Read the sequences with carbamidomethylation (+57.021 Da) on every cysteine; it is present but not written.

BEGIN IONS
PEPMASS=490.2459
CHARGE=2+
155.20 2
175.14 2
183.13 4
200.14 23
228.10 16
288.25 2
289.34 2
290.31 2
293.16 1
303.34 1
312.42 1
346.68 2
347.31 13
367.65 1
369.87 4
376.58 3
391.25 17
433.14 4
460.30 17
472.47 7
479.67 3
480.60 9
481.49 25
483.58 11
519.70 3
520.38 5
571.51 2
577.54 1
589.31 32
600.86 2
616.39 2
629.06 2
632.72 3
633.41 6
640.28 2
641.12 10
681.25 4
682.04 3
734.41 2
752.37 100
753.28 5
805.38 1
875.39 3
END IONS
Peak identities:
175.14 → y1
200.14 → a2
228.10 → b2
347.31 → y3
391.25 → b3
460.30 → y4
481.49 → parent-H2O^2
520.38 → b4
589.31 → y5
616.39 → b5-NH3
633.41 → b5
734.41 → y6-H2O
752.37 → y6
753.28 → y6 M+1
805.38 → b7
Putative peptide: NLYEIGDR (99%)
Molecular formula: C42H66N12O15 | Precursor error: +0.2 ppm | Explained intensity: 74% | Backbone bonds with an ion: 5 of 7 | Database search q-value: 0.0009 | Precursor neutral mass: 978.477 Da | Order not shown by the fragments: N1-L2, G6-D7

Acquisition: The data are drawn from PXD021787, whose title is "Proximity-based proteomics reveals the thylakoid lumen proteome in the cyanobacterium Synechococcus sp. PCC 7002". Species listed for the study: Synechococcus sp. and Picosynechococcus sp. PCC 7002. Sample conditions: strain: PCC 7002; material: cells; medium: A+ medium, 37 °C, continuous light; treatment: biotin-phenol 2.5 mM 30 min then H2O2 10 mM 1 min (APEX2 labelling); extract: streptavidin enrichment of biotinylated proteins, on-bead trypsin digest. Digestion of the proteins employed trypsin. Instrument of acquisition: Q Exactive HF-X. Fragment m/z values are accurate only to about 0.5.